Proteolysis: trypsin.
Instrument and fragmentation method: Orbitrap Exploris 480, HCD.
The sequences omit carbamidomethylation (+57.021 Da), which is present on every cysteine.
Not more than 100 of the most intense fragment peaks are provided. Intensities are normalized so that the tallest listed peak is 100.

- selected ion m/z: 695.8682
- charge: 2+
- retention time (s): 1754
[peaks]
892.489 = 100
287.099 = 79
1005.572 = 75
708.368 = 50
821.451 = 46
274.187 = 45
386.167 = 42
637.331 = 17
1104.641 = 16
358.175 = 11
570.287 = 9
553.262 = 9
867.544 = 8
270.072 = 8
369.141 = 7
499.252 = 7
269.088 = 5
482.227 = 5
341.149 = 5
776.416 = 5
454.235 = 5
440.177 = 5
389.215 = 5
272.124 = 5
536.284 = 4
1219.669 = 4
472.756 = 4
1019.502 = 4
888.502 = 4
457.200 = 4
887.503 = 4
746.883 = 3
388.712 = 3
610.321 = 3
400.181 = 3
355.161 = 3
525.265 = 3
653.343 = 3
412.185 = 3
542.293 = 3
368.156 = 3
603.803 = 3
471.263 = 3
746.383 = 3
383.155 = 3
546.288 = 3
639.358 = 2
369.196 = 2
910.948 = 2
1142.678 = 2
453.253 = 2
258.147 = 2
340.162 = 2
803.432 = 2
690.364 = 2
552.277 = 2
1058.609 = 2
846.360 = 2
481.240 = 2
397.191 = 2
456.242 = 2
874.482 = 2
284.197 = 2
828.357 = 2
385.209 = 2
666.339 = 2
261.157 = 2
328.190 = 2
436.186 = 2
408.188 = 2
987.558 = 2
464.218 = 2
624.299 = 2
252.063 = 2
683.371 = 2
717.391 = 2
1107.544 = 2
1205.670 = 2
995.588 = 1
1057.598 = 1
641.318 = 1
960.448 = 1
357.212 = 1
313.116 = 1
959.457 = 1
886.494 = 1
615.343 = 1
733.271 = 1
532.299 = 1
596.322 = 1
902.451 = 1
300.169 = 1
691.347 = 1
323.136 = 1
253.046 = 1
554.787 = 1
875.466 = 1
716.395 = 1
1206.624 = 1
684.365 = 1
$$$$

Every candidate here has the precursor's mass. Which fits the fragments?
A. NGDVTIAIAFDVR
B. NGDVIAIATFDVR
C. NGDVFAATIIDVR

Choice B (NGDVIAIATFDVR).

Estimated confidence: firm, 99%
Interpreted peaks: 274.187 is y2 | 389.215 is y3 | 536.284 is y4 | 637.331 is y5 | 708.368 is y6 | 821.451 is y7 | 892.489 is y8 | 1005.572 is y9 | 1104.641 is y10 | 1219.669 is y11 | 287.099 is b3 | 386.167 is b4 | 499.252 is b5 | 570.287 is b6 | 683.371 is b7 | 690.364 is y6-H2O | 691.347 is y6-NH3 | 874.482 is y8-H2O | 875.466 is y8-NH3 | 987.558 is y9-H2O | 269.088 is b3-H2O | 270.072 is b3-NH3 | 368.156 is b4-H2O | 369.141 is b4-NH3 | 481.240 is b5-H2O | 482.227 is b5-NH3 | 552.277 is b6-H2O | 553.262 is b6-NH3 | 666.339 is b7-NH3 | 358.175 is a4 | 542.293 is a6 | 272.124 is int(GDV) | 284.197 is int(VIA) | 357.212 is int(AIAT) | 385.209 is int(GDVI)